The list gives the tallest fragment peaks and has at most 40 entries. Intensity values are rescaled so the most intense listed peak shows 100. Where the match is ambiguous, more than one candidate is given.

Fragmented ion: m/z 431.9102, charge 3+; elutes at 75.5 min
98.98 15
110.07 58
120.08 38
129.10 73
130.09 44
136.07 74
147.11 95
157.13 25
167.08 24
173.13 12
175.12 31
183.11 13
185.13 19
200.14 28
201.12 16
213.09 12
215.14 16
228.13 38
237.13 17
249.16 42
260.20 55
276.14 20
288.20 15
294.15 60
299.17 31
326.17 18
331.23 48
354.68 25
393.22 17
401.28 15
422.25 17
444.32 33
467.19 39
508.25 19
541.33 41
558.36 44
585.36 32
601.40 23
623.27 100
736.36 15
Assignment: GVHVDDINLALK
Probability correct: 99%
Mods: none
Molecular formula: C57H96N16O18
Calculated monoisotopic mass: 1292.7089 Da
Share of listed intensity explained: 68%
Backbone bonds with an ion: 9 of 11
Protein's organism: Sparus aurata
Neutral mass: 1292.709 Da
Ion assignments:
98.98 15 n/a
110.07 58 imm(H)
120.08 38 n/a
129.10 73 a2
130.09 44 y1-17
136.07 74 n/a
147.11 95 y1
157.13 25 internal-LA-28
167.08 24 n/a
173.13 12 n/a
175.12 31 n/a
183.11 13 n/a
185.13 19 internal-LA
200.14 28 internal-IN-28
201.12 16 n/a
213.09 12 n/a
215.14 16 n/a
228.13 38 internal-IN
237.13 17 internal-VH
249.16 42 n/a
260.20 55 y2
276.14 20 b3-18
288.20 15 n/a
294.15 60 b3
299.17 31 internal-NLA
326.17 18 n/a
331.23 48 y3
354.68 25 n/a
393.22 17 b4
401.28 15 n/a
422.25 17 n/a
444.32 33 y4
467.19 39 internal-HVDD
508.25 19 b5
541.33 41 y5-17
558.36 44 y5
585.36 32 n/a
601.40 23 n/a
623.27 100 b6
736.36 15 b7

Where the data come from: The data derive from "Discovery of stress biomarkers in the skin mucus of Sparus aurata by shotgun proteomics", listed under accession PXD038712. Source organism: Sparus aurata. The sample: material: skin mucus; treatment: hypoxia. The protease used was trypsin. Instrument | Q Exactive.